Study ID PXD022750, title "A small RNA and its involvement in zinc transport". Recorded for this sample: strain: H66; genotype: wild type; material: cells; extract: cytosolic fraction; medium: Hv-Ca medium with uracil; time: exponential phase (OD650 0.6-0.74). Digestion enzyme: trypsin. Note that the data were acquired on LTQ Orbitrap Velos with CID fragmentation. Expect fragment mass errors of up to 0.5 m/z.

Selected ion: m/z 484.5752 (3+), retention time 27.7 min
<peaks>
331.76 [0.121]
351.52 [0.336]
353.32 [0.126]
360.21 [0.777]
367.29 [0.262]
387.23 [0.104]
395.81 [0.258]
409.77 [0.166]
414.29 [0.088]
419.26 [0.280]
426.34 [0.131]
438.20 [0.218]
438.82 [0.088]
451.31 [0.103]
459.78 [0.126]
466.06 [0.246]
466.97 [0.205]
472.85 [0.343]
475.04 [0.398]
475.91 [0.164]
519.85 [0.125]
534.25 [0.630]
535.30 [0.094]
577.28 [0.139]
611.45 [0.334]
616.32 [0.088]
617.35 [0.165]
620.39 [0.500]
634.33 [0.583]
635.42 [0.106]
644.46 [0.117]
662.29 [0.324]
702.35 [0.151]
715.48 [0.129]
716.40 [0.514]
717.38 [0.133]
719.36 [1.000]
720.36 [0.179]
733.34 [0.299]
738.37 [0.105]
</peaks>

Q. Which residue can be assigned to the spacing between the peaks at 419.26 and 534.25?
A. Between the peaks lies a gap of 114.99, matching aspartate (D), for which the residue mass is 115.03.

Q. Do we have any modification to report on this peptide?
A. Nope.

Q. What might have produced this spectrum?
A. VLNSYGVGQDGSQK
Chance of being right: 99%
Other candidates: n/a

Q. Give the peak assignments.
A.
* 331.76 = y6^2+
* 360.21 = y7^2+
* 367.29 = b7^2+
* 395.81 = b8^2+
* 409.77 = y8^2+
* 414.29 = b4
* 419.26 = y4
* 438.20 = y9^2+
* 459.78 = b9^2+
* 519.85 = y10^2+
* 534.25 = y5
* 535.30 = y5 iso1
* 577.28 = b5
* 616.32 = b6-H2O
* 620.39 = y12^2+
* 634.33 = b6
* 635.42 = b6 iso1
* 662.29 = y6
* 719.36 = y7
* 720.36 = y7 iso1
* 733.34 = b7

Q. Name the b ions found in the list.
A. b4, b5, b6, b7, b8 and b9.

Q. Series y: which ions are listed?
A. y4, y5, y6, y7, y8, y9, y10 and y12.